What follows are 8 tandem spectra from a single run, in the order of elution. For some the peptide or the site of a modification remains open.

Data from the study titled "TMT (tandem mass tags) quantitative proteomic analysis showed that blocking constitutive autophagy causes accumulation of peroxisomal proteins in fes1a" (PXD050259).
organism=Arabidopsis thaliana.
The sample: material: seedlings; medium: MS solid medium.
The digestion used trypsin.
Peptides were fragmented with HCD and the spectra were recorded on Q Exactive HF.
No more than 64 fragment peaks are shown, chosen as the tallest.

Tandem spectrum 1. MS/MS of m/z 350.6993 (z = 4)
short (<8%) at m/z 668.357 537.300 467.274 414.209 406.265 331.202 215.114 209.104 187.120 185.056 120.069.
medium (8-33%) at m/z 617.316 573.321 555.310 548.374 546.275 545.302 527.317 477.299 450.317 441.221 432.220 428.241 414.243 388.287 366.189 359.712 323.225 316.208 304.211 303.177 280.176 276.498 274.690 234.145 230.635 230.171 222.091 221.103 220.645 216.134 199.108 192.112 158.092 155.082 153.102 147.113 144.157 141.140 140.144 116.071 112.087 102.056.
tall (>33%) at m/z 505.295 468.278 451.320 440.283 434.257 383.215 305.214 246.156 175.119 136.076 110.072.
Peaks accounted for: 175.119 is y(1) +R, 303.177 is y(3) +AG, 432.220 is y(4) +E, 545.302 is y(5) +I, 331.202 is b(3)++ +[+304.2071]-RAE, 359.712 is b(4)++ +G, 428.241 is b(5)++ +H, 158.092 is y(1)-NH3, 215.114 is y(2)-NH3, 414.209 is y(4)-H2O, 102.056 is immonium E, 110.072 is immonium H, 112.087 is immonium R-NH3, 305.214 is intact tag
Ranked matches:
1) [+304.2071]-RAEGHIEAGR (90%)

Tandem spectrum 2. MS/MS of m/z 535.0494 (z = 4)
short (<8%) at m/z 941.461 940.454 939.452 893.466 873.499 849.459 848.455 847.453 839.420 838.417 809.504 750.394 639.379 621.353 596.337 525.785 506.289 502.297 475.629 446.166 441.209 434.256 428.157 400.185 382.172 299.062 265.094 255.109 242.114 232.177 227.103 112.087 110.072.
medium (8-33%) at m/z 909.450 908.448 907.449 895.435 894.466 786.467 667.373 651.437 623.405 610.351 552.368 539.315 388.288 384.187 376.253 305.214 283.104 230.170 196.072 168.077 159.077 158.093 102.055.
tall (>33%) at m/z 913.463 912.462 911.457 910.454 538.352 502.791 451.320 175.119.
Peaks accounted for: none
Ranked matches: no reliable match

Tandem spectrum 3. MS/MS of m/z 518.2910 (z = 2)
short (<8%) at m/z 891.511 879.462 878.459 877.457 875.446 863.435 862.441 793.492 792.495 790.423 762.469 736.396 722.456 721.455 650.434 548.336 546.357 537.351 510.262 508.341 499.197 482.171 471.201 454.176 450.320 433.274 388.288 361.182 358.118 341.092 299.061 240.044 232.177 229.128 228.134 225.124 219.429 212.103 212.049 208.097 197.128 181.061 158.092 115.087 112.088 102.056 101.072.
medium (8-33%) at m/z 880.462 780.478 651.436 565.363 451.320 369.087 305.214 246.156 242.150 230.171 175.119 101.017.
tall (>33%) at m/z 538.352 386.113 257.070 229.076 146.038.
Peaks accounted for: 175.119 is y(1) +R, 246.156 is y(2) +A, 361.182 is y(3) +D, 546.357 is b(3) +[+304.2071]-AAV, 790.423 is b(5) +ED, 158.092 is y(1)-NH3, 229.128 is y(2)-NH3, 102.056 is immonium E, 112.088 is immonium R-NH3, 305.214 is intact tag
Ranked matches:
1) [+304.2071]-AAVEDAR (40%)
2) something unlisted (60%)

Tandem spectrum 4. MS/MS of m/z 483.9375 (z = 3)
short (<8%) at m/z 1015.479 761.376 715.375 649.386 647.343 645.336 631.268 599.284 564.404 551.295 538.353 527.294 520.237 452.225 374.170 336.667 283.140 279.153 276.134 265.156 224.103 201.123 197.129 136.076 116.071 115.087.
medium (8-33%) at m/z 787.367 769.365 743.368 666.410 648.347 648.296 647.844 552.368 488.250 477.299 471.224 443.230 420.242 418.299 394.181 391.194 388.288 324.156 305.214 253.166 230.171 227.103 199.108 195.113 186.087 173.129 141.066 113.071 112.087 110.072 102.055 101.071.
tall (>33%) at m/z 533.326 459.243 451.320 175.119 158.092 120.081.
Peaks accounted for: 175.119 is y(1) +R, 391.194 is y(3) +SE, 520.237 is y(4) +E, 648.296 is y(5) +Q, 459.243 is y(7)++ +IR, 418.299 is b(1) +[+304.2071]-L, 533.326 is b(2) +D, 158.092 is y(1)-NH3, 374.170 is y(3)-NH3, 631.268 is y(5)-NH3, 787.367 is y(6)-NH3, 1015.479 is y(8)-NH3, 527.294 is IRQE internal, 101.071 is immonium Q, 102.055 is immonium E, 112.087 is immonium R-NH3, 305.214 is intact tag
Ranked matches:
1) [+304.2071]-LDIRQESER (95%)

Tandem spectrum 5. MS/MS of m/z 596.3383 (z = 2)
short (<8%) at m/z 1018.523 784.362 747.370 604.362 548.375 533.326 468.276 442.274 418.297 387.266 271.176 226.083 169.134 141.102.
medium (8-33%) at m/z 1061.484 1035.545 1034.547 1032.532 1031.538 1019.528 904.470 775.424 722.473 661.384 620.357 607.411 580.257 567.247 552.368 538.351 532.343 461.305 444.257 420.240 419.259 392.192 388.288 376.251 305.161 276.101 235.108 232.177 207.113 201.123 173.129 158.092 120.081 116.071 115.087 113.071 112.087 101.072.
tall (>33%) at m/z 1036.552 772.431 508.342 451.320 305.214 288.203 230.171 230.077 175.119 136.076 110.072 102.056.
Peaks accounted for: 175.119 is y(1) +R, 288.203 is y(2) +I, 772.431 is y(7), 420.240 is b(1) +[+304.2071]-D, 533.326 is b(2) +I, 604.362 is b(3) +A, 661.384 is b(4) +G, 775.424 is b(5) +N, 904.470 is b(6) +E, 158.092 is y(1)-NH3, 271.176 is y(2)-NH3, 102.056 is immonium E, 112.087 is immonium R-NH3, 305.214 is intact tag
Ranked matches:
1) [+304.2071]-DIAGNEIR (95%)

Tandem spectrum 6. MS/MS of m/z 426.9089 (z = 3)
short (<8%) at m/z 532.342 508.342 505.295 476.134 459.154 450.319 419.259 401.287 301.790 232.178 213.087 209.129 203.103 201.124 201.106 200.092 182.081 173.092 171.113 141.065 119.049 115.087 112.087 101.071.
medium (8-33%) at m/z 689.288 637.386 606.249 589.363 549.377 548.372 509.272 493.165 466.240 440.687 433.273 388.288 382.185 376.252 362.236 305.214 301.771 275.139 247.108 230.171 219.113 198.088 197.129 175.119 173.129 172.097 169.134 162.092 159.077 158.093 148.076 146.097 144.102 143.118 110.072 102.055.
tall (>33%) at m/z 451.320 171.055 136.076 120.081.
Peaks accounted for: none
Ranked matches: unknown

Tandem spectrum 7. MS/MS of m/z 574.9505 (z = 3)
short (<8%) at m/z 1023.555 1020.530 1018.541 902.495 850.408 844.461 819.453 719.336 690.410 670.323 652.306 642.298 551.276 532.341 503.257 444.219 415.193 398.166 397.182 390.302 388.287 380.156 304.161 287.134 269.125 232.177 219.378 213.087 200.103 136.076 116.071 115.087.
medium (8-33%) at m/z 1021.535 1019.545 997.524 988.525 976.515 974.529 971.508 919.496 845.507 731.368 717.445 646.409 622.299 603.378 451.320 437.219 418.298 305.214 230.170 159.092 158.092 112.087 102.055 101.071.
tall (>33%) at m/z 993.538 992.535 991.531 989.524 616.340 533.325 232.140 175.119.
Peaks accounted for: 175.119 is y(1) +R, 232.140 is y(2) +G, 444.219 is y(4) +PD, 437.219 is y(7)++ +WSR, 551.276 is y(9)++ +LD, 652.306 is y(11)++ +SD, 622.299 is b(3) +[+304.2071]-DSD, 850.408 is b(5) +LD, 158.092 is y(1)-NH3, 670.323 is y(6)-NH3, 112.087 is immonium R-NH3, 159.092 is immonium W, 305.214 is intact tag
Ranked matches:
1) [+304.2071]-DSDLDWSRPDGR (85%)
2) something unlisted (15%)

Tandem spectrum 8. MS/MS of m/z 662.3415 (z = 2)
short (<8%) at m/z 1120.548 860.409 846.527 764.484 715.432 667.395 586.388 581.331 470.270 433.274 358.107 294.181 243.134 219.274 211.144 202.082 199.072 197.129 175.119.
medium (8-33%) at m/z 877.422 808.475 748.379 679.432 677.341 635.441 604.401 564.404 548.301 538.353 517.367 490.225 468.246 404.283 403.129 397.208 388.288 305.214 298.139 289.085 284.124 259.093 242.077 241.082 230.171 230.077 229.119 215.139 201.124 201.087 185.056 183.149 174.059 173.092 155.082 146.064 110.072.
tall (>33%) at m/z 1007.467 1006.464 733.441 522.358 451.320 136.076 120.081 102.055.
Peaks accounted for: 451.320 is y(1) +K[+304.2071], 564.404 is y(2) +L, 679.432 is y(3) +D, 808.475 is y(4) +E, 174.059 is b(1) +[+42.0106]-M, 289.085 is b(2) +D, 403.129 is b(3) +N, 146.064 is a(1), 102.055 is immonium E, 305.214 is intact tag
Ranked matches:
1) [+42.0106]-MDNLEDLK[+304.2071] (95%)